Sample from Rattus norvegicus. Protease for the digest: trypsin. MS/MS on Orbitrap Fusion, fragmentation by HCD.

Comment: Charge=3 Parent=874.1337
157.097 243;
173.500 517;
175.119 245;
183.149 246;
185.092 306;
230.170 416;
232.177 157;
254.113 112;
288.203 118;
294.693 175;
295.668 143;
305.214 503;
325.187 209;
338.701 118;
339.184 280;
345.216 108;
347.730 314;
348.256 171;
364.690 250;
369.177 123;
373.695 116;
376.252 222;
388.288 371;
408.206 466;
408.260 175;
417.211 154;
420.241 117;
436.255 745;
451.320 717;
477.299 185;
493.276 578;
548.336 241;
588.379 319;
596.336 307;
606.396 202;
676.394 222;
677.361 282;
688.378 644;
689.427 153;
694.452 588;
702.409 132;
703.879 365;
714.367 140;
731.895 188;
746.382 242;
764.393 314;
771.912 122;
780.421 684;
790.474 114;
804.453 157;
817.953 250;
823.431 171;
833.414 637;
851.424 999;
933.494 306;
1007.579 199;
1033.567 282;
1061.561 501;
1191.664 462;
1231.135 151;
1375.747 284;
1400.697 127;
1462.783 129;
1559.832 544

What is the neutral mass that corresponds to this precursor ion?
The m/z less the proton mass (1.00728), all multiplied by 3, is 2619.379 Da.

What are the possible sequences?
(+304.21)-MGPSSSPIPSPSPSPTDSK(+304.21)R, 99%

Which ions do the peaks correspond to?
157.097 int(PS-CO), 175.119 y1, 185.092 int(PS), 305.214 cleaved tag, 347.730 y3^2, 369.177 int(PSPS), 408.260 a1, 436.255 b1, 493.276 b2, 596.336 y8^2, 677.361 b4, 688.378 y10^2, 694.452 y3, 731.895 y11^2, 746.382 b5-H2O, 764.393 b5, 771.912 y12-NH3^2, 780.421 y12^2, 823.431 a6, 833.414 b6-H2O, 851.424 b6, 1007.579 y6, 1033.567 a8, 1061.561 b8, 1191.664 y8, 1375.747 y10, 1462.783 y11, 1559.832 y12